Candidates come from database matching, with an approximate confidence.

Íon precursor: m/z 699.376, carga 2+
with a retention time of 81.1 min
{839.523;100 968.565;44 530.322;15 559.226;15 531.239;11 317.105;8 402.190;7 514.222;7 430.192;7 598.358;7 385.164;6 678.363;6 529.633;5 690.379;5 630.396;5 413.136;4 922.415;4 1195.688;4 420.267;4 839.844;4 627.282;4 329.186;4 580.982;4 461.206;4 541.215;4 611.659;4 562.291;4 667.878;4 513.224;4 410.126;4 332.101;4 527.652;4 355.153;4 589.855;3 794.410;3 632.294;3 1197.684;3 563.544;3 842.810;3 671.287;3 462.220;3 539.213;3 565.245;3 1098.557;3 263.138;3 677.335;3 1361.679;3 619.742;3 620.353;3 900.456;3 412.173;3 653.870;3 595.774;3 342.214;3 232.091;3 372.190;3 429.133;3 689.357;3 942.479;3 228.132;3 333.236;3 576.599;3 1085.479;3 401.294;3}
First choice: N(deam)SGGLEPLVELLR (98%)
PTMs: deamidation on N1
Elemental formula: C61H104N16O21
Calculated monoisotopic mass: 1396.7562 Da
Explained intensity: 54%
Backbone bonds with an ion: 5 of 12
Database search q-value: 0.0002
What each peak is: 530.32 y4, 839.52 y7, 420.27 y7²⁺, 968.57 y8, 1195.69 y11, 317.11 b4, 430.19 b5, 559.23 b6, 412.17 b5-H2O, 541.22 b6-H2O, 232.09 a3, 402.19 a5, 690.38 precursor-H2O²⁺, 228.13 int(GGL)

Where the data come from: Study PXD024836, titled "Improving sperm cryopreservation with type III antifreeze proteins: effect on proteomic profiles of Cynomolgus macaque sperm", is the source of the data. The sample: organism: Macaca fascicularis; material: sperm. Protease: trypsin. What were the spectra measured on? timsTOF Pro.